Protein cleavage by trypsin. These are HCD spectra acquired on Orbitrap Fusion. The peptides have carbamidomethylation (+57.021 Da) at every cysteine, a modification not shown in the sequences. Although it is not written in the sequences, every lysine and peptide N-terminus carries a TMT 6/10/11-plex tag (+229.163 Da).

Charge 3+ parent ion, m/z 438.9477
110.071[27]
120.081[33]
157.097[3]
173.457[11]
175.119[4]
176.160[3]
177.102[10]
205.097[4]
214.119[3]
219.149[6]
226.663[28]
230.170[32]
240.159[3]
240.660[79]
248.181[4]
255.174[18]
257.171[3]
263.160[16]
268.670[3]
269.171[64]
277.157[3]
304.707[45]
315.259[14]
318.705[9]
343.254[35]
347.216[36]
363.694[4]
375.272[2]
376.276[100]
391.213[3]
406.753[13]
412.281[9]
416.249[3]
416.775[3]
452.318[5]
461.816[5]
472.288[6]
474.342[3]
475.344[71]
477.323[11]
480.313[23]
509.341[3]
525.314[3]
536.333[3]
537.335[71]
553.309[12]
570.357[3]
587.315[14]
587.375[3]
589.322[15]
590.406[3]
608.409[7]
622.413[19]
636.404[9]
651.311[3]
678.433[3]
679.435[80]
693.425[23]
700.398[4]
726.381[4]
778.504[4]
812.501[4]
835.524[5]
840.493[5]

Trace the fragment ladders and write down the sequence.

Precursor m/z 438.9477 at 3+ works out to 1313.821 Da neutral mass.

y series, read from the C-terminus, starting from water plus a proton (19.018):
y1 376.276: +357.258 = K(+229.16)
y2 475.344: +99.068 = V
y3 622.413: +147.069 = F
y4 679.435: +57.022 = G
y5 778.504: +99.069 = V
y6 835.524: +57.020 = G
From the last y ion to the intact peptide (MH+): 479.30 = possibly H + L/I, after taking off the terminal +229.16 (order not shown)

b series, read from the N-terminus, beginning at a proton (1.007):
b1 343.254: +342.247 = L/I with the terminal +229.16
b2 480.313: +137.059 = H
b3 537.335: +57.022 = G
b4 636.404: +99.069 = V
b5 693.425: +57.021 = G
b6 840.493: +147.068 = F
Beyond the last b ion, up to the whole peptide (MH+, less water): 456.32 = possibly K(+229.16) + V (order not shown)

This spectrum was matched to IHGVGFVK, which has a computed mass of 1313.823 Da. Note that the steps do not separate L from I.

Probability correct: 99%
Ions assigned: imm. H (110.07), imm. F (120.08), int. GV (157.10), int. GF-CO (177.10), int. GF (205.10), int. GVG (214.12), whole tag (230.17), b2++ (240.66), b3++ (269.17), a1 (315.26), b4++ (318.71), b1 (343.25), b5++ (347.22), y1 (376.28), a2 (452.32), y2 (475.34), b2 (480.31), a3 (509.34), b3 (537.34), a4 (608.41), y3 (622.41), b4 (636.40), y4 (679.44), b5 (693.43), y5 (778.50), a6 (812.50), y6 (835.52), b6 (840.49)